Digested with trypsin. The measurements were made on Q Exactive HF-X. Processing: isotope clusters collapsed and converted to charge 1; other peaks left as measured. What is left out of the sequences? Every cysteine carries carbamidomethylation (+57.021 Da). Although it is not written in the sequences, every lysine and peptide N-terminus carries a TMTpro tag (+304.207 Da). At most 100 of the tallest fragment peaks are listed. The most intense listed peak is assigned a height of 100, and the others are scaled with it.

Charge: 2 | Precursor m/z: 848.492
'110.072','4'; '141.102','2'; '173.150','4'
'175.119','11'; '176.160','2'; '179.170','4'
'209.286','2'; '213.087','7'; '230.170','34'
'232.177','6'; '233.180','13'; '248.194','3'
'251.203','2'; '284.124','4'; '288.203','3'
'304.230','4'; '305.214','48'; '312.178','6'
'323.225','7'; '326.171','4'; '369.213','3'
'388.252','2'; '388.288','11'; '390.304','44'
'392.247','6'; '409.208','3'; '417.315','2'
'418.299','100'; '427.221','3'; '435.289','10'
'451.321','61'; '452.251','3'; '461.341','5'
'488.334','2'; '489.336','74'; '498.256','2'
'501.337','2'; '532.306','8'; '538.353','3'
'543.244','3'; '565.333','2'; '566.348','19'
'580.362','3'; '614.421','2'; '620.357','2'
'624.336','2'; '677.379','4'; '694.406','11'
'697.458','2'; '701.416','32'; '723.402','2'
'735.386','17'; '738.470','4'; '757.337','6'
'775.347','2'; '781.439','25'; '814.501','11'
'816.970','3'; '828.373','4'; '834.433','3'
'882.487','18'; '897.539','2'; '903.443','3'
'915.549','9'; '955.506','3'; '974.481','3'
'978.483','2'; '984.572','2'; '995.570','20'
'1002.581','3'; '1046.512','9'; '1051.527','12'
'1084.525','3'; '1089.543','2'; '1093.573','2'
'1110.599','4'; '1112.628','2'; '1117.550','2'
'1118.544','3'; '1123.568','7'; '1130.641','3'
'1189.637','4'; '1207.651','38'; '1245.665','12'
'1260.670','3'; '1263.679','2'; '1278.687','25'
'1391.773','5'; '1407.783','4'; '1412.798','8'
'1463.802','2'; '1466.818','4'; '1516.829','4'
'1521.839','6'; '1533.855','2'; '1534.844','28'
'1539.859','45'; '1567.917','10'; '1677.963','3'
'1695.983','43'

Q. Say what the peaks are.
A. 451.321 [y(1) +K], 566.348 [y(2) +D], 694.406 [y(3) +Q], 781.439 [y(4) +S], 882.487 [y(5) +T], 995.570 [y(6) +L], 1110.599 [y(7) +D], 1207.651 [y(8) +P], 1278.687 [y(9) +A], 418.299 [b(1) +I], 489.336 [b(2) +A], 701.416 [b(4) +PD], 814.501 [b(5) +L], 915.549 [b(6) +T], 1002.581 [b(7) +S], 1130.641 [b(8) +Q], 1245.665 [b(9) +D], 677.379 [y(3)-NH3], 1093.573 [y(7)-NH3], 1189.637 [y(8)-H2O], 1260.670 [y(9)-H2O], 897.539 [b(6)-H2O], 984.572 [b(7)-H2O], 1112.628 [b(8)-H2O], 390.304 [a(1)], 461.341 [a(2)], 1695.983 [prec], 213.087 [int PD], 284.124 [int APD], 326.171 [int PDL], 427.221 [int PDLT], 305.214 [cleaved tag]

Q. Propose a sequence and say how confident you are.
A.
1) IAPDLTSQDK: 99%

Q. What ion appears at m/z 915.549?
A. The peak at m/z 915.549 comes from b(6), that is, the first 6 residues (IAPDLT), charge 1+.

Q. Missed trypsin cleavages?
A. Missed cleavages: none.

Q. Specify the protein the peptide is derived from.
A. Dihydroorotate dehydrogenase (quinone), mitochondrial (DHODH, Q02127), residues 255 to 264.

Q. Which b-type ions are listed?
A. b1, b2, b4, b5, b6, b7, b8 and b9.